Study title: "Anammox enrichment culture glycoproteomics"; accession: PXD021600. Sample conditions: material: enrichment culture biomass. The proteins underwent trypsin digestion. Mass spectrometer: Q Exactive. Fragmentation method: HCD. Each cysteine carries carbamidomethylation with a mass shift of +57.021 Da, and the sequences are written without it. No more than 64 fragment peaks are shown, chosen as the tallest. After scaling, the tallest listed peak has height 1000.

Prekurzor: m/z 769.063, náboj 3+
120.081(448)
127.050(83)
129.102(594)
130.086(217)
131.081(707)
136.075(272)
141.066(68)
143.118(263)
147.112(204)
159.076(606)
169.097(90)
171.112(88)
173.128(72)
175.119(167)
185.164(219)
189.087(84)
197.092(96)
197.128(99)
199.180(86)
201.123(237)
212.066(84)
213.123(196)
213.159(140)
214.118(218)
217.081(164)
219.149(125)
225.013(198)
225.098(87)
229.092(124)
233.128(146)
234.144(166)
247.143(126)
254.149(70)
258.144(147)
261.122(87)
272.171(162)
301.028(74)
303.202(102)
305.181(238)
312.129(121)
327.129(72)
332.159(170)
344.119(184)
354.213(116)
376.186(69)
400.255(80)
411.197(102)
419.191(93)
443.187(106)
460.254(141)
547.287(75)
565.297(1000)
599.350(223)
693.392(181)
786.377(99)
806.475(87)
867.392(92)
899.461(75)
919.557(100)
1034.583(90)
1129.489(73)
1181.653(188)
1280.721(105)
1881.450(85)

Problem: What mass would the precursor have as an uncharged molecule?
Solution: Using (m/z − 1.00728) × 3, the mass is 2304.167 Da.

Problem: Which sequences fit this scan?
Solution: SAVNNDISSHVFDIIKPYASK (prob. 99%)

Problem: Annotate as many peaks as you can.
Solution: 147.112 (y1); 234.144 (y2); 305.181 (y3); 565.297 (y5); 693.392 (y6); 806.475 (y7); 919.557 (y8); 1034.583 (y9); 1181.653 (y10); 1280.721 (y11); 159.076 (b2); 258.144 (b3); 129.102 (y1-H2O); 130.086 (y1-NH3); 547.287 (y5-H2O); 141.066 (b2-H2O); 131.081 (a2); 143.118 (int(AV-CO)); 171.112 (int(AV)); 173.128 (int(IS-CO)); 201.123 (int(IS)); 214.118 (int(VN)); 219.149 (int(VF-CO)); 225.098 (int(SH)); 229.092 (int(NN)); 233.128 (int(PY-CO)); 247.143 (int(VF)); 261.122 (int(PY)); 312.129 (int(SSH)); 332.159 (int(PYA)); 344.119 (int(NND)); 376.186 (int(FDI)); 411.197 (int(SSHV)); 419.191 (int(PYAS)); 443.187 (int(VNND)); 460.254 (int(KPYA)); 120.081 (imm. F); 136.075 (imm. Y)

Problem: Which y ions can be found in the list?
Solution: y1, y2, y3, y5, y6, y7, y8, y9, y10 and y11.

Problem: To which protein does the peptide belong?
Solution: Hypothetical cytochrome protein (KSMBR1_0333, Q1Q4U6, Kuenenia stuttgartiensis), residues 552 to 572.

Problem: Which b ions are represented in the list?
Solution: b2 and b3.

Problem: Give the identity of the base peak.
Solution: What appears at m/z 565.297 is y5, namely the last 5 residues (PYASK), charge 1+.